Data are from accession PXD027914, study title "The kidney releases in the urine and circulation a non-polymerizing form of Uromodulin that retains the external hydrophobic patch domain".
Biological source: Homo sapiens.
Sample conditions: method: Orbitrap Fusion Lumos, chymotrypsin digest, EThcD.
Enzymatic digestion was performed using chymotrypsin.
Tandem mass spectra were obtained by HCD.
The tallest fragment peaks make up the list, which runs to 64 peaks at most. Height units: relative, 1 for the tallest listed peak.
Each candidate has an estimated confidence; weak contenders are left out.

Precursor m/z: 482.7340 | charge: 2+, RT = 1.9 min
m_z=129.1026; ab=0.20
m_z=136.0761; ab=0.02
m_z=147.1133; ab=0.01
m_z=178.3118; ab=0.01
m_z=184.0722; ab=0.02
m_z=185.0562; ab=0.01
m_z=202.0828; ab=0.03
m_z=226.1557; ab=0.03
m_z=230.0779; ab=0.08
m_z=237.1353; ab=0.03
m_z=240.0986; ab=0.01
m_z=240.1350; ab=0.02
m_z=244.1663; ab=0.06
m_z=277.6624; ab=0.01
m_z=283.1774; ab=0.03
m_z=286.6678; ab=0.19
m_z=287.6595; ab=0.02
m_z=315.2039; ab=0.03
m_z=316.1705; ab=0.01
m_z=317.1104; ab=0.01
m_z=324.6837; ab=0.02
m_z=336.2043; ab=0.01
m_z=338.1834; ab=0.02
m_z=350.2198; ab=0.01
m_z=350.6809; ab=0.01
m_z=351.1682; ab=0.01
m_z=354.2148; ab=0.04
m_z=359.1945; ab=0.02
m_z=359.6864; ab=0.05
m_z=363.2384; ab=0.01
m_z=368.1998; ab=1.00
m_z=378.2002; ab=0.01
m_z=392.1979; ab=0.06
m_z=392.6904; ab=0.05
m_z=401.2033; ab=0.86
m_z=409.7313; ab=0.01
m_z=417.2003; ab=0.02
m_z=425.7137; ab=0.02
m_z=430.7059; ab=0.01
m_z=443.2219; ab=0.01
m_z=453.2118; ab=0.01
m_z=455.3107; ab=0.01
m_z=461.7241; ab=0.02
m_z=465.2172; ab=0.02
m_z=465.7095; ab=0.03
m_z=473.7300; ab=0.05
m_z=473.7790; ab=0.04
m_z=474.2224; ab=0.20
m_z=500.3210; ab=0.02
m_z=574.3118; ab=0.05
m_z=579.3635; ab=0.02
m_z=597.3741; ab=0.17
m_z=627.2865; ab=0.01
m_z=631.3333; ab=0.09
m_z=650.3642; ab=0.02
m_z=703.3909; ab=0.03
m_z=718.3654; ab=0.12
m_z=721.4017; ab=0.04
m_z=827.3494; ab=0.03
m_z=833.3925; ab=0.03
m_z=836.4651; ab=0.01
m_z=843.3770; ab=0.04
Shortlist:
- NDSGPRRY 99%
Theoretical neutral mass: 963.4522 Da
Precursor error: +1.2 ppm
Explained intensity: 47%
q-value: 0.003
Protein match: Transthyretin (TTR, P02766)
Position in protein: 118-125
Measured neutral mass: 963.453 Da
Cleavage: one end was not made by the enzyme
Stretches of unproven order: G4-R6
Ion assignments: 338.1834 y2, 324.6837 y5(2+), 368.1998 y6(2+), 425.7137 y7(2+), 230.0779 b2, 317.1104 b3, 627.2865 b6, 392.1979 b7(2+), 574.3118 y4-17, 287.6595 y4-17(2+), 631.3333 y5-17, 316.1705 y5-17(2+), 718.3654 y6-17, 359.1945 y6-18(2+), 359.6864 y6-17(2+), 833.3925 y7-17, 417.2003 y7-17(2+), 202.0828 a2, 473.7300 precursor-18(2+), 474.2224 precursor-17(2+), 136.0761 immonium Y